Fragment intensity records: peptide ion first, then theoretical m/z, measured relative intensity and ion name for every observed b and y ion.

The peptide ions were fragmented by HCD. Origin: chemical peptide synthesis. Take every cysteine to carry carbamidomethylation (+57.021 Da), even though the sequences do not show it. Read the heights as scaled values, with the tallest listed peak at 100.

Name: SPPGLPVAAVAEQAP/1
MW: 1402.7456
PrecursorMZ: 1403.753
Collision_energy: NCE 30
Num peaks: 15
185.09 14 b2
187.11 10 y2
282.14 6 b3
339.17 16 b4
452.25 92 b5
515.25 5 y5
549.30 13 b6
648.37 44 b7
719.41 57 b8
790.45 88 b9
889.51 76 b10
952.51 19 y10
1217.65 100 b13
1219.67 12 y13
1316.72 20 y14

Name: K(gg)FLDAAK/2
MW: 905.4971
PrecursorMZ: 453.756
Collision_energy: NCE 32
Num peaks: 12
147.11 75 y1
218.15 39 y2
289.19 65 y3
345.18 2 b5^2
390.21 10 b2
404.21 47 y4
503.30 12 b3
517.30 100 y5
618.32 11 b4
664.37 81 y6
689.36 13 b5
760.40 8 b6

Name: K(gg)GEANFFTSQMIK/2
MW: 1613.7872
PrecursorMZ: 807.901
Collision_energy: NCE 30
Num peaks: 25
147.11 50 y1
260.20 38 y2
300.17 33 b2
391.24 31 y3
429.21 58 b3
500.25 39 b4
505.24 7 b8^2
519.30 17 y4
606.33 48 y5
612.79 7 b10^2
614.29 28 b5
678.31 8 b11^2
707.38 61 y6
761.36 33 b6
854.44 100 y7
908.43 21 b7
1001.51 67 y8
1009.47 11 b8
1096.51 8 b9
1115.56 67 y9
1186.59 69 y10
1224.56 12 b10
1315.64 35 y11
1355.60 18 b11
1372.66 43 y12

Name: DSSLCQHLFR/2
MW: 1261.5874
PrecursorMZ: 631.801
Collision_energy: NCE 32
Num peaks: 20
175.12 48 y1
203.07 13 b2
290.10 18 b3
322.19 46 y2
403.18 9 b4
430.71 28 y6^2
435.27 41 y3
487.26 24 y7^2
530.77 36 y8^2
563.21 4 b5
572.33 62 y4
574.29 29 y9^2
691.27 2 b6
700.39 51 y5
828.33 11 b7
860.42 100 y6
941.41 6 b8
973.50 25 y7
1060.54 18 y8
1088.48 3 b9

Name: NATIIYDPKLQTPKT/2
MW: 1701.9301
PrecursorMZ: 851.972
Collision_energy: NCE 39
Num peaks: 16
186.09 100 b2
248.16 21 y2
287.14 79 b3
345.21 53 y3
400.22 21 b4
446.26 21 y4
456.78 9 y8^2
513.30 6 b5
574.32 12 y5
652.37 3 y11^2
687.40 18 y6
815.50 6 y7
912.55 94 y8
1027.58 9 y9
1190.64 18 y10
1303.73 12 y11

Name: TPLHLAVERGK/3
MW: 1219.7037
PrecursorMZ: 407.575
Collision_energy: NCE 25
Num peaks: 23
147.11 7 y1
180.62 1 y3^2
199.11 9 b2
281.67 4 b5^2
294.68 6 y5^2
312.19 1 b3
317.19 6 b6^2
330.20 6 y6^2
360.24 3 y3
386.74 12 y7^2
431.25 3 b8^2
449.25 13 b4
455.27 59 y8^2
489.28 18 y4
511.81 54 y9^2
537.81 1 b10^2
560.34 100 y10^2
562.33 3 b5
588.35 25 y5
633.37 4 b6
659.38 22 y6
772.47 12 y7
909.53 1 y8

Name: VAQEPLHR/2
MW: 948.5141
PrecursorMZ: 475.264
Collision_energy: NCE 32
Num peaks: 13
171.11 14 b2
175.12 27 y1
261.66 8 y4^2
299.17 12 b3
312.18 10 y2
390.21 6 y6^2
425.26 4 y3
425.73 19 y7^2
428.21 3 b4
522.31 100 y4
651.36 44 y5
779.42 46 y6
850.45 27 y7

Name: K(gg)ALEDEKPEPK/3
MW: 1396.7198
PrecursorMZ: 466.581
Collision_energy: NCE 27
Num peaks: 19
147.11 16 y1
244.17 100 y2
299.68 10 y5^2
314.18 18 b2
364.20 78 y6^2
421.72 7 y7^2
427.27 18 b3
470.26 70 y4
486.24 14 y8^2
542.78 56 y9^2
556.31 10 b4
577.79 41 b9^2
578.30 54 y10^2
626.31 12 b10^2
671.34 51 b5
800.38 21 b6
842.43 11 y7
971.47 8 y8
1084.55 6 y9

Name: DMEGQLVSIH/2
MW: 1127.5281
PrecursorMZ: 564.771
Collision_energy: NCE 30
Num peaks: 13
156.08 71 y1
247.07 79 b2
269.16 22 y2
356.19 100 y3
376.12 21 b3
433.14 6 b4
455.26 51 y4
561.20 6 b5
568.35 50 y5
674.28 10 b6
696.40 15 y6
753.43 94 y7
882.47 61 y8

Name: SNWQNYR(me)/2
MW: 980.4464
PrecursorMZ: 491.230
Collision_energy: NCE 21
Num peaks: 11
189.13 11 y1
202.08 59 b2
352.20 12 y2
388.16 20 b3
390.69 100 y5^2
447.71 12 y6^2
466.24 57 y3
516.22 5 b4
594.30 67 y4
630.26 3 b5
780.38 94 y5

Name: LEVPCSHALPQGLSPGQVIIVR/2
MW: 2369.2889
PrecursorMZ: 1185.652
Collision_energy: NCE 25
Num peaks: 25
175.12 15 y1
243.13 3 b2
274.19 5 y2
387.27 8 y3
500.36 5 y4
599.42 3 y5
823.38 11 b7
843.00 5 y16^2
881.56 15 y8
886.51 3 y17^2
894.41 29 b8
968.59 18 y9
1007.50 87 b9
1015.05 87 y19^2
1064.59 32 y20^2
1138.69 12 y11
1232.61 5 b11
1266.75 3 y12
1363.81 100 y13
1402.71 10 b13
1476.89 16 y14
1489.75 8 b14
1547.93 10 y15
1684.99 3 y16
1771.88 3 b17

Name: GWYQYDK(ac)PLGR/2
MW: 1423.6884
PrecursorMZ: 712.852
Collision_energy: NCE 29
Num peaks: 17
175.12 4 y1
232.14 15 y2
244.11 66 b2
345.22 3 y3
407.17 16 b3
442.28 60 y4
445.74 3 y7^2
509.77 3 y8^2
535.23 4 b4
591.30 10 y9^2
612.38 42 y5
698.29 3 b5
727.41 48 y6
890.47 100 y7
983.43 3 b7
1018.53 56 y8
1181.59 34 y9